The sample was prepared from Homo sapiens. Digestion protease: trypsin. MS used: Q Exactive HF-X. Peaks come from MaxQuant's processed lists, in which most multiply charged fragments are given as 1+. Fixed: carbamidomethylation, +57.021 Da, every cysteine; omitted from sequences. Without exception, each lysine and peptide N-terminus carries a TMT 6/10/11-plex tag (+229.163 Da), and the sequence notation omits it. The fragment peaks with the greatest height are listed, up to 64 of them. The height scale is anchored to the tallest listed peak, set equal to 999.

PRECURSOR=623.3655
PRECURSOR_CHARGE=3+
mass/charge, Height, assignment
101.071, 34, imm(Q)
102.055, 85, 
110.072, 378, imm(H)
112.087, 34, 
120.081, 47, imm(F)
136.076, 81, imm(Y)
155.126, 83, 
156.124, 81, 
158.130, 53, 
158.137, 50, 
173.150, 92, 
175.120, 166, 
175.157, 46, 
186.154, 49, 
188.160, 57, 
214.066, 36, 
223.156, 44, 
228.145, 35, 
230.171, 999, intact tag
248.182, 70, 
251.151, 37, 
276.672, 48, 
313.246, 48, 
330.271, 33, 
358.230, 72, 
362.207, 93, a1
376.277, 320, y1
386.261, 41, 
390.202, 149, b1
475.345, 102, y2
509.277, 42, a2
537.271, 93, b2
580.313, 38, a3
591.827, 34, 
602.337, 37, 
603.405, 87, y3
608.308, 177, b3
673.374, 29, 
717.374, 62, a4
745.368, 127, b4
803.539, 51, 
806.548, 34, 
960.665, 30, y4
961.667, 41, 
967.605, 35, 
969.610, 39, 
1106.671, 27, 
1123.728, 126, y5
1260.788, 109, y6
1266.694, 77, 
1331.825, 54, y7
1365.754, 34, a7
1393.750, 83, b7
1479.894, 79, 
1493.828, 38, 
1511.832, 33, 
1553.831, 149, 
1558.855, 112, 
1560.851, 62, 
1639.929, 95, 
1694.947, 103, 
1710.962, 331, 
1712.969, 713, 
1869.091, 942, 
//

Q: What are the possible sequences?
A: CFAHYKQVK
Certainty: firm

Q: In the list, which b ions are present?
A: b1, b2, b3, b4 and b7.